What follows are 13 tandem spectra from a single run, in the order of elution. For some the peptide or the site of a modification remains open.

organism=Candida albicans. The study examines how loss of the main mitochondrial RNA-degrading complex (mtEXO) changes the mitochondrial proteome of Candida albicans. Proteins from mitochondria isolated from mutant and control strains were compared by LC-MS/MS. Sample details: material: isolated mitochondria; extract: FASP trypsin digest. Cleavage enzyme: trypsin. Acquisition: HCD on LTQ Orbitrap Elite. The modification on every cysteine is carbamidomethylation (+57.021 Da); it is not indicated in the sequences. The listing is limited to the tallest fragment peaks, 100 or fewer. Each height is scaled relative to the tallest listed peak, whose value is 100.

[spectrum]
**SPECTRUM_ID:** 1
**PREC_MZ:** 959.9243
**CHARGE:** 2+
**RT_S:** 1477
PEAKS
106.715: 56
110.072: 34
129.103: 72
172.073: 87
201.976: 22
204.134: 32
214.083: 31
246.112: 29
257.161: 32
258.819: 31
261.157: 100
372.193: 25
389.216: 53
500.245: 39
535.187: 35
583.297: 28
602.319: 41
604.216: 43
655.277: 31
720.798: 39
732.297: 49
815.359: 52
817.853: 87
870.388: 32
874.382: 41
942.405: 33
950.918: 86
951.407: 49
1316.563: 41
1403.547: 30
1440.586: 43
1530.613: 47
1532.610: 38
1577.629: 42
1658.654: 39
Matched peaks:
- 204.134: y2 +GK
- 261.157: y3 +G
- 389.216: y4 +Q
- 870.388: y9
- 1316.563: y15
- 817.853: y19^2
- 874.382: y20^2 +I
- 172.073: b2 +GN
- 1530.613: b18
- 1658.654: b19 +Q
- 129.103: y1-H2O
- 372.193: y4-NH3
- 257.161: a3
- 950.918: precursor-H2O^2
- 951.407: precursor-NH3^2
Likeliest peptide: GNIGSSSGSASGSGSSVEQGGK and a sodium ion in place of a proton (+21.982 Da), position not fixed by the fragments (40%) / none of these (60%)
Observed mass: 1917.834 Da

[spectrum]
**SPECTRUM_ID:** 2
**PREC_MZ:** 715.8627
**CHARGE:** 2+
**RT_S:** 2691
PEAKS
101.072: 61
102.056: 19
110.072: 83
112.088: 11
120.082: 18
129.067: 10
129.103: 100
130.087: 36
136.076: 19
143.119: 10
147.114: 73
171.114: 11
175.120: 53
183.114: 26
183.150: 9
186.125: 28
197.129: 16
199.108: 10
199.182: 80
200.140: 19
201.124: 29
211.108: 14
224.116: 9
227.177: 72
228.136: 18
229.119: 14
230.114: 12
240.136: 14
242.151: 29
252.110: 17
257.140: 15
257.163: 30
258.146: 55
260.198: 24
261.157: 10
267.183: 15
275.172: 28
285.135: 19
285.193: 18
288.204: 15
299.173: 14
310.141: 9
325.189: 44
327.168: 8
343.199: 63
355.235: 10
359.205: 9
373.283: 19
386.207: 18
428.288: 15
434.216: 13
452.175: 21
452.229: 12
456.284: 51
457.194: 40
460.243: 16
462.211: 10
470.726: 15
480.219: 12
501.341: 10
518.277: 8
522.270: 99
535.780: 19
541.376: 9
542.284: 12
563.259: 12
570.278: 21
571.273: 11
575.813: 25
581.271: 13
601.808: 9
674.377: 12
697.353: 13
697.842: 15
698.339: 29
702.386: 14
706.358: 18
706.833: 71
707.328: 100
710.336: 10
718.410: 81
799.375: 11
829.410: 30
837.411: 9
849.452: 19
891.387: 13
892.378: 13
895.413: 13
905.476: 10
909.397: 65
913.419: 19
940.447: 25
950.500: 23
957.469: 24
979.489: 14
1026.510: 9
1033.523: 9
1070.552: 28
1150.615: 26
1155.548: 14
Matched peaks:
- 147.114: y1 +K
- 275.172: y2 +Q
- 702.386: y6
- 849.452: y7 +F
- 950.500: y8 +T
- 229.119: b2 +EV
- 480.219: b4 +NH
- 581.271: b5 +T
- 799.375: b7 +FA
- 913.419: b8 +N
- 1026.510: b9 +L
- 1155.548: b10 +E
- 129.103: y1-H2O
- 130.087: y1-NH3
- 257.163: y2-H2O
- 258.146: y2-NH3
- 386.207: y3-H2O
- 211.108: b2-H2O
- 462.211: b4-H2O
- 563.259: b5-H2O
- 710.336: b6-H2O
- 895.413: b8-H2O
- 102.056: a1
- 201.124: a2
- 452.229: a4
- 706.358: precursor-H2O^2
- 299.173: internal-ANL
- 101.072: imm. Q
- 110.072: imm. H
- 120.082: imm. F
Likeliest peptide: EVNHTFANLEQK as its M+1 isotope (99%)
Mods: none
Formula: C62H96N18O21
Observed mass: 1429.711 Da (M+1 peak)
Order not fixed by the main ion series: E1-V2, N3-H4

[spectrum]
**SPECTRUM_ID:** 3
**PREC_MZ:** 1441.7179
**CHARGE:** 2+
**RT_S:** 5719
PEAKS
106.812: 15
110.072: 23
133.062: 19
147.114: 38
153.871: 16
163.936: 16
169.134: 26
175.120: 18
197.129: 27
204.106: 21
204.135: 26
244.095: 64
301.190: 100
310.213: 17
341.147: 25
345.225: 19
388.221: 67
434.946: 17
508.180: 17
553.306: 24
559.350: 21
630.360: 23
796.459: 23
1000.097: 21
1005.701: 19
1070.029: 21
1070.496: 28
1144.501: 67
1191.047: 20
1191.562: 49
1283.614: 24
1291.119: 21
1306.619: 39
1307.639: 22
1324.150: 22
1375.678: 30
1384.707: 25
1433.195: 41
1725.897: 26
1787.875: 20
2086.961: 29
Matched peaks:
- 147.114: y1 +K
- 204.135: y2 +G
- 301.190: y3 +P
- 388.221: y4 +S
- 244.095: b2 +DQ
- 341.147: b3 +P
- 553.306: b5 +VL
- 1291.119: b23^2
- 310.213: internal-PVL
- 110.072: imm. H
Likeliest peptide: DQPVLLEPSSAHRDEDYSVIEISPGK as its M+1 isotope (90%)
Mods: none
Formula: C125H197N33O45
Observed mass: 2881.421 Da (M+1 peak)
Order not fixed by the main ion series: D1-Q2, V4-L5, L6-I22

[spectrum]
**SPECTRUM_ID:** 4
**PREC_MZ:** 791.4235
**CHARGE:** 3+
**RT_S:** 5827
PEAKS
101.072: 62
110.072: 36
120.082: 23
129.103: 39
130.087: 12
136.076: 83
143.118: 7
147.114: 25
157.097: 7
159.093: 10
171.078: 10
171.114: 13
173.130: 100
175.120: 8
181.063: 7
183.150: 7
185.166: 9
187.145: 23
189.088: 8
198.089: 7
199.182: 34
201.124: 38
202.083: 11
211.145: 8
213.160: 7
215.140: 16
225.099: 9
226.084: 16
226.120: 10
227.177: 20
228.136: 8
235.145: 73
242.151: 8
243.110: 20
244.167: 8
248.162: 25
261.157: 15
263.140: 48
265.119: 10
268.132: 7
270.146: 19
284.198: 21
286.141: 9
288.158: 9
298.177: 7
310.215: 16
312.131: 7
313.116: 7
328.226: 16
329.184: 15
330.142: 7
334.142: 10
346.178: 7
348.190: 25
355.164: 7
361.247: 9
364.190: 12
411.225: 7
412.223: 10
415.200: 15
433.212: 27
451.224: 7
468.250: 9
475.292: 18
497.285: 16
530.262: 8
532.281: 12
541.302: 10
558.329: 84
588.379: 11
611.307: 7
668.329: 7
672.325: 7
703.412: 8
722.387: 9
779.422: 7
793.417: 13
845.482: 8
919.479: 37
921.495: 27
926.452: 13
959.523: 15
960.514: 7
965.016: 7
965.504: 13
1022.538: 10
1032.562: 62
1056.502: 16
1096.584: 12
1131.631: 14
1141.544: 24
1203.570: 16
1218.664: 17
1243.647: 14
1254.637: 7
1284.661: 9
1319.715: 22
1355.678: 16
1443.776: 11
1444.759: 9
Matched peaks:
- 147.114: y1 +K
- 261.157: y2 +N
- 348.190: y3 +S
- 558.329: y5 +PL
- 845.482: y8 +SSI
- 959.523: y9 +N
- 1096.584: y10 +H
- 1243.647: y11 +F
- 1443.776: y13 +SI
- 722.387: y13^2
- 921.495: y17^2
- 965.016: y18^2 +S
- 201.124: b2 +SL
- 329.184: b3 +Q
- 530.262: b5 +NS
- 129.103: y1-H2O
- 130.087: y1-NH3
- 541.302: y5-NH3
- 173.130: a2
- 268.132: internal-PST-H2O
- 270.146: internal-SSI-H2O
- 286.141: internal-PST
- 288.158: internal-SSI
- 298.177: internal-SIP
- 312.131: internal-QNS-H2O
- 330.142: internal-QNS
- 412.223: internal-PLSN
- 101.072: imm. Q
- 110.072: imm. H
- 120.082: imm. F
Likeliest peptide: SLQNSPSTISIFHNSSIPLSNK as its M+1 isotope (90%)
Mods: none
Formula: C103H167N29O35
Observed mass: 2371.249 Da (M+1 peak)
Order not fixed by the main ion series: S1-L2, P6-I9, S10-I11, S15-I17, P18-L19

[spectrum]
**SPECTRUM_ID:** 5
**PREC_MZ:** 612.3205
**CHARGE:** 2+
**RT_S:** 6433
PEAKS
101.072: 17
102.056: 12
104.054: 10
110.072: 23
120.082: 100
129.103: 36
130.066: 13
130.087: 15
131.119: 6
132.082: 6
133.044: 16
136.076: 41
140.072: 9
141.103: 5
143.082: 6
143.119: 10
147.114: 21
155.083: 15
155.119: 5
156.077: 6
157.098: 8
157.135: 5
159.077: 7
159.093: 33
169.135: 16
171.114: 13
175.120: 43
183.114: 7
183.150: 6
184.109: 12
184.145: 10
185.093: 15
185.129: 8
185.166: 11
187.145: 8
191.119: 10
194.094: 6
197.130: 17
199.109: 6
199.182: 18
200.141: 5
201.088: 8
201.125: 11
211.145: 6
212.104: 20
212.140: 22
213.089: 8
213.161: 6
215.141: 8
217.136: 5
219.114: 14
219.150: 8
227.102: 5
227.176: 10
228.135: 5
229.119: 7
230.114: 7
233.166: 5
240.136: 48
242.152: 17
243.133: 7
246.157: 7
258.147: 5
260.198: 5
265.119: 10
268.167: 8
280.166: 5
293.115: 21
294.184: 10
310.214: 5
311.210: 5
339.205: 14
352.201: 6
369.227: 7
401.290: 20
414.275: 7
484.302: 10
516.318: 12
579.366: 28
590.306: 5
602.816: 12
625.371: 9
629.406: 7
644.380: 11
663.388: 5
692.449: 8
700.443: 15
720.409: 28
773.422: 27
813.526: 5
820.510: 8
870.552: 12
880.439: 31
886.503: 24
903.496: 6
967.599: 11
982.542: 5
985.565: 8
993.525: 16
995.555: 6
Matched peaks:
- 175.120: y1 +R
- 401.290: y3 +LL
- 516.318: y4 +D
- 663.388: y5 +F
- 720.409: y6 +G
- 880.439: y7 +C
- 993.525: y8 +I
- 230.114: b2 +QT
- 212.104: b2-H2O
- 213.089: b2-NH3
- 101.072: a1
- 602.816: precursor-H2O^2
- 120.082: imm. F
- 133.044: imm. C(cam)
Likeliest peptide: QTICGFDLLR as its M+1 isotope (99%)
Mods: only the fixed ones
Formula: C53H87N15O16S
Observed mass: 1222.626 Da (M+1 peak)
Order not fixed by the main ion series: Q1-T2

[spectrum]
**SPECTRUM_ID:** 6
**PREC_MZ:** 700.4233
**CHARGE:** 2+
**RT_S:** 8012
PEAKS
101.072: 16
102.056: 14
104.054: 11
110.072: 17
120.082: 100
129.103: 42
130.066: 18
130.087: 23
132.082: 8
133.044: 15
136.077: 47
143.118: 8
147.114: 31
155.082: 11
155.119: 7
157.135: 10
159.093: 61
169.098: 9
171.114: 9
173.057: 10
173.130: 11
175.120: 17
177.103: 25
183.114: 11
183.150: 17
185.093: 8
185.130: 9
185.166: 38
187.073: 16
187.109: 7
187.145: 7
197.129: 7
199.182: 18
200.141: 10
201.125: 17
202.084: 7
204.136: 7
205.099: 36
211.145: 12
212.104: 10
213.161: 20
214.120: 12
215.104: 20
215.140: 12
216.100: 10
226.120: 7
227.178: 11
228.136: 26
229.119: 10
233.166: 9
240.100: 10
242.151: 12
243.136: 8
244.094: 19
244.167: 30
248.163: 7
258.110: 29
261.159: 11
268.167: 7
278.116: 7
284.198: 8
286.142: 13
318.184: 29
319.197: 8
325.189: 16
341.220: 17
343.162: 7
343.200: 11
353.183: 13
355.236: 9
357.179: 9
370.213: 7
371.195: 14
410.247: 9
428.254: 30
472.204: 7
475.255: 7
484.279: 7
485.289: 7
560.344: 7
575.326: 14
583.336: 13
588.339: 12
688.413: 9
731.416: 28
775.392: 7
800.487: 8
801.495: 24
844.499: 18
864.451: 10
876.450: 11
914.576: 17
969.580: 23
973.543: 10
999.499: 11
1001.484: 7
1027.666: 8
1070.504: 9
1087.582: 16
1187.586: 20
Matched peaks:
- 147.114: y1 +K
- 248.163: y2 +T
- 319.197: y3 +A
- 560.344: y5 +QL
- 688.413: y6 +Q
- 801.495: y7 +I
- 914.576: y8 +I
- 1027.666: y9 +L
- 187.073: b2 +EG
- 258.110: b3 +A
- 371.195: b4 +L
- 484.279: b5 +L
- 129.103: y1-H2O
- 130.087: y1-NH3
- 240.100: b3-H2O
- 353.183: b4-H2O
- 102.056: a1
- 343.200: a4
- 101.072: imm. Q
Likeliest peptide: EGALLIIQQLATK as its M+2 isotope (90%)
Mods: none
Formula: C63H112N16O19
Observed mass: 1398.832 Da (M+2 peak)
Order not fixed by the main ion series: E1-G2, Q9-L10

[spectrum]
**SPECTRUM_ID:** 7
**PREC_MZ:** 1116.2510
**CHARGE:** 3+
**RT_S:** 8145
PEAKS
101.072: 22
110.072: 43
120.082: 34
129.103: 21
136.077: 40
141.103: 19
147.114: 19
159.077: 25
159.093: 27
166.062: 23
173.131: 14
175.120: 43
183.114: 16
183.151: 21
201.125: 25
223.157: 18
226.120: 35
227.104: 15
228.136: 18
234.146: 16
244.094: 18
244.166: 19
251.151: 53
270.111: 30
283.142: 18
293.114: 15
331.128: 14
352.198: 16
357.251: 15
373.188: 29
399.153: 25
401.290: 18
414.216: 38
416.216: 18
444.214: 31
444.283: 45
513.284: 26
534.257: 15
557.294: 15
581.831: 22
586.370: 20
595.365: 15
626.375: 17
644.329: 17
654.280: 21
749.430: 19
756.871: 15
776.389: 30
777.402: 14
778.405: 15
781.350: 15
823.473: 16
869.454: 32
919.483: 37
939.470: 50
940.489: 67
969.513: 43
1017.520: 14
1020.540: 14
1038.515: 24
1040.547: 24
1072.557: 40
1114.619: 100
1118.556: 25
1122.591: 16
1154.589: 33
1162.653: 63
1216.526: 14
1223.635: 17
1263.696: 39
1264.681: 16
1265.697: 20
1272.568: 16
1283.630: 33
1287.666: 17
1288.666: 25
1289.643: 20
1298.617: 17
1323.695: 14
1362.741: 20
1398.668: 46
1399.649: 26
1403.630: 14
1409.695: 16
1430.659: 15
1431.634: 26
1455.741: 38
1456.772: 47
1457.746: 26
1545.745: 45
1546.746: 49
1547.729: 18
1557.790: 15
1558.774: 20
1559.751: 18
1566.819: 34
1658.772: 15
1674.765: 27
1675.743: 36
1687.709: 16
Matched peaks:
- 147.114: y1 +K
- 244.166: y2 +P
- 357.251: y3 +L
- 595.365: y5 +TH
- 823.473: y7 +ID
- 1162.653: y10 +PEI
- 581.831: y10^2
- 1263.696: y11 +T
- 969.513: y18^2
- 251.151: b2 +IH
- 414.216: b3 +Y
- 513.284: b4 +V
- 626.375: b5 +L
- 869.454: b7 +NE
- 940.489: b8 +A
- 1409.695: b12
- 129.103: y1-H2O
- 223.157: a2
- 352.198: internal-THL
- 101.072: imm. Q
- 110.072: imm. H
- 120.082: imm. F
- 136.077: imm. Y
- 159.093: imm. W
Likeliest peptide: IHYVLNEAPAN(+0.98)WQGSVGFVTPEIIDTHLPK (50%) / IHYVLNEAPANWQGSVGFVTPEIIDTHLPK as its M+1 isotope (40%) / none of these (10%)
Observed mass: 3345.731 Da

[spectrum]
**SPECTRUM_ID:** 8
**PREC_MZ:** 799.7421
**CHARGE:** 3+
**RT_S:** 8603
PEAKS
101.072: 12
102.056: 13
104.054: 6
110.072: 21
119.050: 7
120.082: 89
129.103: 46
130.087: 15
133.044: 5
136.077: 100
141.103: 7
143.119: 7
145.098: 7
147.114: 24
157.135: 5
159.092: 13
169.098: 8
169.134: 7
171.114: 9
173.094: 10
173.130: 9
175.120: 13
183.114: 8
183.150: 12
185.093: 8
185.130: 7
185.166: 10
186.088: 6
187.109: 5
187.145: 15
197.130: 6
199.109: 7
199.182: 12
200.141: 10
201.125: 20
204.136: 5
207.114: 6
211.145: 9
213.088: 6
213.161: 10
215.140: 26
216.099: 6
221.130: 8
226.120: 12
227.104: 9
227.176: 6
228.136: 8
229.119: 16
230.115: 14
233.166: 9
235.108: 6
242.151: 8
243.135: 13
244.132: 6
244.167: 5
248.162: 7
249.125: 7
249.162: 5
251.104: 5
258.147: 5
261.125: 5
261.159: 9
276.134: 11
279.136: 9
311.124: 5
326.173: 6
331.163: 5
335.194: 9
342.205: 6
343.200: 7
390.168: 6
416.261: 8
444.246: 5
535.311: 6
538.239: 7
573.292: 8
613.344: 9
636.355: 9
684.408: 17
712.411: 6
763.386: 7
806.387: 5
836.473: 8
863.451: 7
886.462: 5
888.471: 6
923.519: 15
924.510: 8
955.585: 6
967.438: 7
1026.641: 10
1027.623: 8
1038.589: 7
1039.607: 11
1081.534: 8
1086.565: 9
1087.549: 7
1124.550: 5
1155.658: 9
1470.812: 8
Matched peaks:
- 147.114: y1 +K
- 248.162: y2 +T
- 335.194: y3 +S
- 535.311: y5 +TV
- 636.355: y6 +T
- 836.473: y8 +SL
- 923.519: y9 +S
- 1086.565: y10 +Y
- 173.094: b2 +TA
- 230.115: b3 +G
- 343.200: b4 +I
- 444.246: b5 +T
- 129.103: y1-H2O
- 130.087: y1-NH3
- 159.092: y3-H2O^2
- 145.098: a2
- 242.151: internal-AGI
- 390.168: internal-EPY
- 102.056: imm. E
- 120.082: imm. F
- 136.077: imm. Y
Likeliest peptide: TAGITIEPYESFYSSLTTVSTK as its M+2 isotope (99%)
Mods: none
Formula: C108H167N23O38
Observed mass: 2396.204 Da (M+2 peak)
Order not fixed by the main ion series: T1-A2, I6-F12, S15-L16, T18-V19

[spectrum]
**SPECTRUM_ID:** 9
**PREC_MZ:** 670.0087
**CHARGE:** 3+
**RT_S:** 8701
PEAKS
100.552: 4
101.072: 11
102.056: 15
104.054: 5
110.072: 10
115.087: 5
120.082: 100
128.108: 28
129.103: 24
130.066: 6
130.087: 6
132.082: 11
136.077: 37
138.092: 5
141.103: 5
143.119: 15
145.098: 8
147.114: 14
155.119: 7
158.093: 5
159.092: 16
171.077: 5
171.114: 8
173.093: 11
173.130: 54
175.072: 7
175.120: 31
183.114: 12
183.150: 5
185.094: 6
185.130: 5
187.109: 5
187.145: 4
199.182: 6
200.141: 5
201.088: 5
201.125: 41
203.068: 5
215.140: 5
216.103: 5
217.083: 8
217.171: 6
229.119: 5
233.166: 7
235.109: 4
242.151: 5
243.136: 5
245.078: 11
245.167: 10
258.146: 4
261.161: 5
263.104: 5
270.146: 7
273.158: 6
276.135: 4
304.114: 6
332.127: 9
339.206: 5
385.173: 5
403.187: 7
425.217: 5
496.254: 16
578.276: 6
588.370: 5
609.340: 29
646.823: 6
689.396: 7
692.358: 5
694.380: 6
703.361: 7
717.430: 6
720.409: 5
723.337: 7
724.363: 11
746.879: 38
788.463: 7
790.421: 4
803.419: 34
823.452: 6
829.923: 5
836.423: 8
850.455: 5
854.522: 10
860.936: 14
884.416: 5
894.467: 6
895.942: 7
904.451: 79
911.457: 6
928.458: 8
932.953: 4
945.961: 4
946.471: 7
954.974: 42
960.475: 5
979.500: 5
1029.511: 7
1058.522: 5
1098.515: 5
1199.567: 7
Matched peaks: none made
Likeliest peptide: no confident match
Observed mass: 2007.004 Da

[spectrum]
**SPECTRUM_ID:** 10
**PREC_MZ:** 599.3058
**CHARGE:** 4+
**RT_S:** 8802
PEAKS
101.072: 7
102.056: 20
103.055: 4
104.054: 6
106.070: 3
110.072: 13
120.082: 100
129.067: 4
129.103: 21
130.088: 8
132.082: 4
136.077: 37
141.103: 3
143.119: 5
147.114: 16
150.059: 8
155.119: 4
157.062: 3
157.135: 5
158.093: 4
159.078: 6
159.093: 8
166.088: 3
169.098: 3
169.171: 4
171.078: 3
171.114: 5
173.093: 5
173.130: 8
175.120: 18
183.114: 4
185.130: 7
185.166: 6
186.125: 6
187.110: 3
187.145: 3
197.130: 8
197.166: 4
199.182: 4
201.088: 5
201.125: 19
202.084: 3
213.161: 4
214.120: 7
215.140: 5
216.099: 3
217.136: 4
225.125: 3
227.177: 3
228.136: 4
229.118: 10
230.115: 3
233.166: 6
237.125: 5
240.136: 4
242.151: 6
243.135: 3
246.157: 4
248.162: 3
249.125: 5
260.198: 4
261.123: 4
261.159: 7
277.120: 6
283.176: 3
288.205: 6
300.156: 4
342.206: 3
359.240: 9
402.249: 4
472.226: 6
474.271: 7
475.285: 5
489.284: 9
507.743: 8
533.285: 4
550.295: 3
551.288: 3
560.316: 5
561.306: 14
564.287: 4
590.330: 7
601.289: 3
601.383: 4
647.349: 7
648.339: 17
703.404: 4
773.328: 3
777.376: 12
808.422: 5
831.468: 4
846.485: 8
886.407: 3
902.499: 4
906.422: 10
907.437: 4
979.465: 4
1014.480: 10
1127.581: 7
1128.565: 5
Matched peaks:
- 175.120: y1 +R
- 246.157: y2 +A
- 359.240: y3 +L
- 474.271: y4 +D
- 561.306: y5 +S
- 648.339: y6 +S
- 777.376: y7 +E
- 906.422: y8 +E
- 242.151: b2 +LQ
- 472.226: b8^2
- 1014.480: b9 +A
- 507.743: b9^2
- 564.287: b10^2 +I
- 808.422: b14^2
- 158.093: y1-NH3
- 225.125: b2-NH3
- 300.156: internal-DAI
- 101.072: imm. Q
- 102.056: imm. E
- 120.082: imm. F
Likeliest peptide: LQKDEVDDAIVLFEESSDLAR as its M+2 isotope (99%)
Mods: none
Formula: C103H166N26O39
Observed mass: 2393.194 Da (M+2 peak)
Order not fixed by the main ion series: L1-Q2, K3-D8, V11-F13

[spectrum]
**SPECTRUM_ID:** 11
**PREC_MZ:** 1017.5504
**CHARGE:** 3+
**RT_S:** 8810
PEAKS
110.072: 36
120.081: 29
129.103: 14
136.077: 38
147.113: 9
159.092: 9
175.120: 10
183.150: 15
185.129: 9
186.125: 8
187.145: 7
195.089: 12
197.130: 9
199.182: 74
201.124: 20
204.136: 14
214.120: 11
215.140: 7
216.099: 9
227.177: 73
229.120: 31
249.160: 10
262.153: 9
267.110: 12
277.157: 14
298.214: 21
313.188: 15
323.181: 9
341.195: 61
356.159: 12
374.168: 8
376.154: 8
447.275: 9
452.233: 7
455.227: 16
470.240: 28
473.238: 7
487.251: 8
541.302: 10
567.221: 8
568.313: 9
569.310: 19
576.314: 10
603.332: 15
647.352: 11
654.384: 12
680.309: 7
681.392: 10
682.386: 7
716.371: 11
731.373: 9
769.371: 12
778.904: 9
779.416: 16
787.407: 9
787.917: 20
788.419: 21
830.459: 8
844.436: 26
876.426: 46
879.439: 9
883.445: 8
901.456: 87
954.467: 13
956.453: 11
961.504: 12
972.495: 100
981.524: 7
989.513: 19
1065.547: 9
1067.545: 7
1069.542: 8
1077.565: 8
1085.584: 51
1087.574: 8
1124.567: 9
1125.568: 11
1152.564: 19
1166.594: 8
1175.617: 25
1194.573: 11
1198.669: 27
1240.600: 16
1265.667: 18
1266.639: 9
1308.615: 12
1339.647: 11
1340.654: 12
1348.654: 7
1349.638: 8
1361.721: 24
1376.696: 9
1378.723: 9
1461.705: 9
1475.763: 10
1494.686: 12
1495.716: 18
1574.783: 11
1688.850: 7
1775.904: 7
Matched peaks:
- 147.113: y1 +K
- 204.136: y2 +G
- 341.195: y3 +H
- 470.240: y4 +E
- 569.310: y5 +V
- 716.371: y6 +F
- 787.407: y7 +A
- 844.436: y8 +G
- 901.456: y9 +G
- 972.495: y10 +A
- 1085.584: y11 +I
- 1198.669: y12 +L
- 1361.721: y13 +Y
- 1077.565: y20^2
- 1175.617: y22^2 +PV
- 227.177: b2 +IL
- 298.214: b3 +A
- 787.917: b15^2
- 129.103: y1-H2O
- 186.125: y2-H2O
- 452.233: y4-H2O
- 883.445: y9-H2O
- 879.439: y17-NH3^2
- 681.392: b7-H2O
- 682.386: b7-NH3
- 778.904: b15-H2O^2
- 199.182: a2
- 185.129: internal-LA
- 195.089: internal-HG
- 197.130: internal-VP
- 201.124: internal-DI-CO
- 216.099: internal-TN
- 229.120: internal-DI
- 249.160: internal-IY-CO
- 267.110: internal-HE
- 277.157: internal-IY
- 374.168: internal-ATNS
- 447.275: internal-PVLH
- 576.314: internal-PVLHE
- 647.352: internal-PVLHEA
- 110.072: imm. H
- 120.081: imm. F
- 136.077: imm. Y
- 788.419: b15^2 M+1
Likeliest peptide: ILATNSVPVLHEANDIYLIAGGAFVEHGK as its M+2 isotope (98%)
Mods: none
Formula: C139H218N36O41
Observed mass: 3049.629 Da (M+2 peak)
Order not fixed by the main ion series: T4-V7, P8-V9, L10-D15

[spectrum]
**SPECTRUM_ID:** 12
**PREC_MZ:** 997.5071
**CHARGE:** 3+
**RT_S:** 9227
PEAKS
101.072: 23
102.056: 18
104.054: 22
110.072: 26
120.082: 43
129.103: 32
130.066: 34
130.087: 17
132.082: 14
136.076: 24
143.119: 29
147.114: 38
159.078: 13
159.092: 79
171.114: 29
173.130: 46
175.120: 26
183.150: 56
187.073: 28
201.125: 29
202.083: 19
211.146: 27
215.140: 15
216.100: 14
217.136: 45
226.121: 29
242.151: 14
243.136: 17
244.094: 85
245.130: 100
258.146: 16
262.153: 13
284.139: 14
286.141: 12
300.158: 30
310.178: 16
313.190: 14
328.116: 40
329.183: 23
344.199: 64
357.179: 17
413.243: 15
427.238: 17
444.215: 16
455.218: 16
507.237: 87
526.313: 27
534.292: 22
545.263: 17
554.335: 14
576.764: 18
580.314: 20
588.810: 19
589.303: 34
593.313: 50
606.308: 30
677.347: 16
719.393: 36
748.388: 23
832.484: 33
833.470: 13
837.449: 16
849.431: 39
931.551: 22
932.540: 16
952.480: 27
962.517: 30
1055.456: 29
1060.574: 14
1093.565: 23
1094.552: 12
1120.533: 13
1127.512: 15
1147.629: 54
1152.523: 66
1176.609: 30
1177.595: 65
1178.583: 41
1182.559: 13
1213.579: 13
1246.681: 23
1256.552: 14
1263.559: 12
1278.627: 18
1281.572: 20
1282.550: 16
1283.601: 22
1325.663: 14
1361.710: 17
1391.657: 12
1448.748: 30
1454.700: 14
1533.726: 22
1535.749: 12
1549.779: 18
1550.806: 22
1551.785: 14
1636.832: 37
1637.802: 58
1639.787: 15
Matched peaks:
- 147.114: y1 +K
- 534.292: y5
- 837.449: y8 +GFV
- 952.480: y9 +N(+0.98)
- 1177.595: y11 +PQ
- 589.303: y11^2
- 171.114: b2 +GI
- 300.158: b3 +E
- 413.243: b4 +L
- 129.103: y1-H2O
- 130.087: y1-NH3
- 258.146: y2-NH3
- 329.183: y3-NH3
- 143.119: a2
- 101.072: imm. Q
- 102.056: imm. E
- 120.082: imm. F
- 159.092: imm. W
Likeliest peptide: GIELLQNVVLSDDEWTPQN(+0.98)GFVTSAQK as its M+1 isotope (65%) / none of these (35%)
Observed mass: 2989.499 Da (M+1 peak)

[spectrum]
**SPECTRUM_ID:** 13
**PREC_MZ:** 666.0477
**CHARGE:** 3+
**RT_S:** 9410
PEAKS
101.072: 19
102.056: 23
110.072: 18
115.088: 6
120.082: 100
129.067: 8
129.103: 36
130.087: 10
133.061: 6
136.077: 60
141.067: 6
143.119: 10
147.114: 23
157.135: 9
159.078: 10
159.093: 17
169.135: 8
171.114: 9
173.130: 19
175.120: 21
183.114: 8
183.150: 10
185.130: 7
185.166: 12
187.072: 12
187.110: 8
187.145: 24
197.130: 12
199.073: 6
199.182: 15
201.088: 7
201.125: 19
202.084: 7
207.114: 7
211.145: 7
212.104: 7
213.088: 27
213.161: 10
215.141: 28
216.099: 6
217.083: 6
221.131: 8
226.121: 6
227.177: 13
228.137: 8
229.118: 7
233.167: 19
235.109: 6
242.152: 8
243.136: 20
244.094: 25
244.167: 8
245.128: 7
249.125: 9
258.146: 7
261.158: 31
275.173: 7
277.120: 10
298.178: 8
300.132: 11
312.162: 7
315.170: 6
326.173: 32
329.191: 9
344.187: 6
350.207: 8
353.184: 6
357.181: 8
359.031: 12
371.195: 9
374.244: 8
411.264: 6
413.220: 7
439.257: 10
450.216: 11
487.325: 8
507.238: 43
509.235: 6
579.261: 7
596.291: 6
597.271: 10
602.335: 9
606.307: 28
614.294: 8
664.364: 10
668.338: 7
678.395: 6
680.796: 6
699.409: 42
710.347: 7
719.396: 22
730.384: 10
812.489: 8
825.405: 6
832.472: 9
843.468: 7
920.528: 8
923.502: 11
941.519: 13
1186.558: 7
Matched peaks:
- 147.114: y1 +K
- 261.158: y2 +N
- 374.244: y3 +I
- 487.325: y4 +L
- 244.167: y4^2
- 699.409: y6 +PD
- 350.207: y6^2
- 812.489: y7 +I
- 202.084: b2 +NS
- 315.170: b3 +I
- 614.294: b6 +NNA
- 941.519: b9 +LLT
- 129.103: y1-H2O
- 130.087: y1-NH3
- 832.472: y15-NH3^2
- 596.291: b6-H2O
- 597.271: b6-NH3
- 710.347: b7-NH3
- 923.502: b9-H2O
- 102.056: imm. E
Likeliest peptide: NSINNALLTLEIPDLINK as its M+1 isotope (99%)
Mods: none
Formula: C88H151N23O29
Observed mass: 1995.121 Da (M+1 peak)
Order not fixed by the main ion series: N1-S2, N4-A6, L7-T9, L10-E11, P13-D14